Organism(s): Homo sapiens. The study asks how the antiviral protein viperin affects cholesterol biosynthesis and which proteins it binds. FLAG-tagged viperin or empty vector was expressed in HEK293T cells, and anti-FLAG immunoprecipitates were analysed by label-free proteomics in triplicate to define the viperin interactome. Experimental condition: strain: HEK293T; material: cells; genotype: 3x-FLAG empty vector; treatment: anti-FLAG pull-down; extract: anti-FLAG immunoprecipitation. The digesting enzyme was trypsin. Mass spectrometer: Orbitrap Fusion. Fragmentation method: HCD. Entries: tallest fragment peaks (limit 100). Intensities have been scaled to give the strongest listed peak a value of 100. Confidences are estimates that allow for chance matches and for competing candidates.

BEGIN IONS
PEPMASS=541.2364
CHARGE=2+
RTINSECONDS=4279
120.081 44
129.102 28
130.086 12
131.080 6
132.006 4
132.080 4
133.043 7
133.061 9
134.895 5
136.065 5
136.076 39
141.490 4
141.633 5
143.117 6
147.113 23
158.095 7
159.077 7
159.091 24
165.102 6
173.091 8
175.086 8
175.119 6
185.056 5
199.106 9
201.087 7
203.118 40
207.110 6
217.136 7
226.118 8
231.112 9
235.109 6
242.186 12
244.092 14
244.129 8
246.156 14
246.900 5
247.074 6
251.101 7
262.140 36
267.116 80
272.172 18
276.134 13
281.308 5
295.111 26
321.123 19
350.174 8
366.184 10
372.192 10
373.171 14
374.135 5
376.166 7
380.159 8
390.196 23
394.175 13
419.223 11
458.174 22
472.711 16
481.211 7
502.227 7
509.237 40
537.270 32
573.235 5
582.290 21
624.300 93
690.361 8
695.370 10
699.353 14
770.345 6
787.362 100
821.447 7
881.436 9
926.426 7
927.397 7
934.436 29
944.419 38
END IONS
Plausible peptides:
1) M[Oxidation]FYSFQDK: 99%
Molecular formula: C50H68N10O15S; Theoretical neutral mass: 1080.4586 Da; Precursor mass error: -0.4 ppm; Explained intensity: 60%; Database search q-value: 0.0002
Labelled peaks: F immonium 120.081, y1-H2O+ 129.102, y1-NH3+ 130.086, Y immonium 136.076, y1+ 147.113, b2-CH4SO+ 231.112, internal-SF 235.109, internal-QD 244.092, y2-H2O+ 244.129, internal-YS 251.101, y2+ 262.140, a2+ 267.116, internal-FQ 276.134, b2+ 295.111, y3-H2O+ 372.192, y3-NH3+ 373.171, y3+ 390.196, b3-CH4SO+ 394.175, b3+ 458.174, b4-CH4SO+ 481.211, p-CH4SO++ 509.237, y4+ 537.270, y5+ 624.300, y6+ 787.362, y7+ 934.436